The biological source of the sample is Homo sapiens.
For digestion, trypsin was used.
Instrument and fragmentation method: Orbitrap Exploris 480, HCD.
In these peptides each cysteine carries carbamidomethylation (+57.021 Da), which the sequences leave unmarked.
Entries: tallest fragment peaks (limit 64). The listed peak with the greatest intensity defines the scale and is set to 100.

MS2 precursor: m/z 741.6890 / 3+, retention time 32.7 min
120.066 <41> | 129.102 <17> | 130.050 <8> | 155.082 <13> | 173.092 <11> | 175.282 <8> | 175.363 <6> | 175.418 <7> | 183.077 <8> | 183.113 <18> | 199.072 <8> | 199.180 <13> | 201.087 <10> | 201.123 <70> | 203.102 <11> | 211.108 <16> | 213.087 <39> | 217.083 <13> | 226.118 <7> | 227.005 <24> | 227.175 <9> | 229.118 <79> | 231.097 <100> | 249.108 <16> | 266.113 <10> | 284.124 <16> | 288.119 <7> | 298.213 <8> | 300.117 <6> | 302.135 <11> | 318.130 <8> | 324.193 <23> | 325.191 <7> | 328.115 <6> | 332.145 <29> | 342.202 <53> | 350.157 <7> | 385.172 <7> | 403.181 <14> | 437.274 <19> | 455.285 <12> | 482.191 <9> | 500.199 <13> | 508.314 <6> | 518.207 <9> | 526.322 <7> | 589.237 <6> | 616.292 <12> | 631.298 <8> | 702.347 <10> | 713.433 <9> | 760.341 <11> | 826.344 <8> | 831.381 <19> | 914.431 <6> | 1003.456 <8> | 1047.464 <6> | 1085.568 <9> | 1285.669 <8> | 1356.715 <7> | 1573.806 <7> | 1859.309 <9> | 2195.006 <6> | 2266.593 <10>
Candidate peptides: {"EVLLASQKTDAEATDTEATET": "99%"}
Monoisotopic mass: 2222.0438 Da; Intensity explained: 66%; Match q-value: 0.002; From protein: Small ribosomal subunit protein bS16m (MRPS16, Q9Y3D3); Measured neutral mass: 2222.045 Da
Fragment matches: y2-H2O 231.10; b2 229.12; a2 201.12; b3 342.20; y1 120.07; y3-H2O 332.15; b3-H2O 324.19; b4-H2O 437.27; b2-H2O 211.11; internal-EAT-H2O 284.12; y2 249.11; y4-H2O 403.18; internal-TD 217.08; internal-LL-CO 199.18; internal-AT-H2O 155.08; b4 455.29; internal-EAT 302.14; internal-AT 173.09; internal-AE 201.09; b10 1085.57; internal-LL 227.18; internal-AE-H2O 183.08; internal-LLA 298.21; internal-TDT 318.13; b12 1285.67; internal-TD-H2O 199.07; b5 526.32; internal-TDA 288.12; y3 350.16; b13 1356.72; internal-TDT-H2O 300.12; b5-H2O 508.31